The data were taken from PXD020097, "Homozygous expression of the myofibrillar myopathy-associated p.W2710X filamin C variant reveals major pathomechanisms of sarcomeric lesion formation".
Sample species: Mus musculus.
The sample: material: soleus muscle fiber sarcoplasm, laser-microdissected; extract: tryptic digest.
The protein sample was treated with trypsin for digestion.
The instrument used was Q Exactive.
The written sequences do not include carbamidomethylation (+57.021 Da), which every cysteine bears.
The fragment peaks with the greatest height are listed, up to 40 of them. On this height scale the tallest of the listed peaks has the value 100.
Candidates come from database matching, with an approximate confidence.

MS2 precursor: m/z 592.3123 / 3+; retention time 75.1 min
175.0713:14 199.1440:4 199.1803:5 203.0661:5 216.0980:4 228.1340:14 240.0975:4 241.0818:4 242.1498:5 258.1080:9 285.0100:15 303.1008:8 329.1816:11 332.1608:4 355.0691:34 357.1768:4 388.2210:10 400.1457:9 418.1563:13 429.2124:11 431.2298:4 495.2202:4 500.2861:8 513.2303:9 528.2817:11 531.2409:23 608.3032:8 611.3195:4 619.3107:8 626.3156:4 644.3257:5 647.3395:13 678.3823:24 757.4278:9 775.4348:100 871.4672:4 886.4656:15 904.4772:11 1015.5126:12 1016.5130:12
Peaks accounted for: 678.3823: y6, 775.4348: y7 +P, 388.2210: y7(2+), 904.4772: y8 +E, 203.0661: b2 +DS, 418.1563: b5 +SGA, 531.2409: b6 +L, 644.3257: b7 +I, 757.4278: y7-18, 886.4656: y8-18, 1015.5126: y9-17, 400.1457: b5-18, 513.2303: b6-18, 626.3156: b7-18, 175.0713: a2, 216.0980: int(SGA), 228.1340: int(VQ), 240.0975: int(QE-18), 242.1498: int(GAL), 258.1080: int(QE), 329.1816: int(SGAL), 332.1608: int(PSF), 357.1768: int(VQE), 429.2124: int(PPSF), 431.2298: int(PSFV), 528.2817: int(PPSFV), 1016.5130: y9-17+i
Plausible peptides:
1. DSSGALIVQEPPSFVTK [90%]
Chemical formula: C79H127N19O27; Mass error: +0.1 ppm; Matched intensity: 75%; Bonds covered: 7 of 16; Observed mass: 1773.915 Da